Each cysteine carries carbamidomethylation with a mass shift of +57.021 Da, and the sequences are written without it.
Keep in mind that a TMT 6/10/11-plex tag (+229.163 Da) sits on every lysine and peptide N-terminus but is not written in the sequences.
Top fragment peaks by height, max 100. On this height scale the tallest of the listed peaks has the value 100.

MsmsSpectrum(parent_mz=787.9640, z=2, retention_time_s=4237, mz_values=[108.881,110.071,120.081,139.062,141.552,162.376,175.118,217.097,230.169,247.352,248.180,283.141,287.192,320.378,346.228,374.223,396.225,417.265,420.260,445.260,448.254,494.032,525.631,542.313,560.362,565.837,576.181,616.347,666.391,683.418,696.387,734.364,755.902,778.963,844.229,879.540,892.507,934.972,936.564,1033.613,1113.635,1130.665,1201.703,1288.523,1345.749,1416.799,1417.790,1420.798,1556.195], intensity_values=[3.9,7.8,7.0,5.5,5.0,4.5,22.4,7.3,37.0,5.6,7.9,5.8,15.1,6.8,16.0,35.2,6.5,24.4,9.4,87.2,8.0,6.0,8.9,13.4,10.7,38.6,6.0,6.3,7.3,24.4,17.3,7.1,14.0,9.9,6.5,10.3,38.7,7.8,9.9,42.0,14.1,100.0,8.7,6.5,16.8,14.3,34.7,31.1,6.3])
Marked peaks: y1 +R 175.118 | y6 683.418 | y8 +PV 879.540 | y9 +G 936.564 | y10 +P 1033.613 | y11 +P 1130.665 | y11 2+ 565.837 | y12 +A 1201.703 | b1 +G 287.192 | b2 +S 374.223 | b3 +A 445.260 | b4 +P 542.313 | b6 +PG 696.387 | b8 +PV 892.507 | y6-NH3 666.391 | y11-NH3 1113.635 | a2 346.228 | a3 417.265 | prec-H2O 2+ 778.963 | internal PQG 283.141 | internal PQGL 396.225 | internal PPGPV 448.254 | tag ion 230.169
Candidate: GSAPPGPVPQGLIR
How sure: 99%
Competing matches: n/a
Formula: C68[13C]4H120N19[15N]O19
Bond coverage: 8 of 13
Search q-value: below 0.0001
Measured neutral mass: 1573.913 Da
Order not shown by the fragments: P7-V8, P9-I13

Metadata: The sample was prepared from Felis catus. Digest: trypsin. Instrument for these spectra: Orbitrap Fusion Lumos.